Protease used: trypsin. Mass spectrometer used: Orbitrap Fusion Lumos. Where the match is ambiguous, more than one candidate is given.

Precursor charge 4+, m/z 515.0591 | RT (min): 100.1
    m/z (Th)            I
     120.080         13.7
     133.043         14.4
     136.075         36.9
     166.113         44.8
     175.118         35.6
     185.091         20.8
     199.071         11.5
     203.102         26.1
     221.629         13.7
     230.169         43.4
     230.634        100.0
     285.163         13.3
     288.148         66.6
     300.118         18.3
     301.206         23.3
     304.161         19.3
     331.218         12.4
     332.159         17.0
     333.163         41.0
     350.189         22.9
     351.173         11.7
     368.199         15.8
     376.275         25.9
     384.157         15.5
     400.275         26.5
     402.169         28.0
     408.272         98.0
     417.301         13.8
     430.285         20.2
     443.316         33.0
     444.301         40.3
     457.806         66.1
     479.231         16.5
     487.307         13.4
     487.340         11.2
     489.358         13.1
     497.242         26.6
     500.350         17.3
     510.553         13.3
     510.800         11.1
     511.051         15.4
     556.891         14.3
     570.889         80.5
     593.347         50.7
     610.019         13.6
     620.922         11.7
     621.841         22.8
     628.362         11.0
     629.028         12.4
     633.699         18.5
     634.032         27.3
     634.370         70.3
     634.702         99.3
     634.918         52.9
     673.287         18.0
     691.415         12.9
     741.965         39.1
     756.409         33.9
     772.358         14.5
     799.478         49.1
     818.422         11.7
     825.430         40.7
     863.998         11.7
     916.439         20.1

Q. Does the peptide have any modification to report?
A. Yep: a TMT 6/10/11-plex tag on the N-terminus and a TMT 6/10/11-plex tag on K2.

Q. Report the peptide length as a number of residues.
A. The peptide has 13 residues.

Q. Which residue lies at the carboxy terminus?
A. Arginine (R).

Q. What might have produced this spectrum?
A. (+229.16)-LK(+229.16)DVLLQVDDERR
Probability: 99%
Also possible: n/a

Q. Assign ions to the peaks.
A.
* 175.118 = y(1)
* 331.218 = y(2)
* 166.113 = y(2) 2+
* 230.634 = y(3) 2+
* 288.148 = y(4) 2+
* 621.841 = y(10) 2+
* 408.272 = b(3) 2+
* 457.806 = b(4) 2+
* 570.889 = b(6) 2+
* 634.918 = b(7) 2+
* 741.965 = b(9) 2+
* 799.478 = b(10) 2+
* 863.998 = b(11) 2+
* 221.629 = y(3)-H2O 2+
* 673.287 = y(5)-NH3
* 772.358 = y(6)-NH3
* 510.553 = p-H2O 4+
* 510.800 = p-NH3 4+
* 230.169 = intact tag
* 511.051 = p-NH3 4+ iso1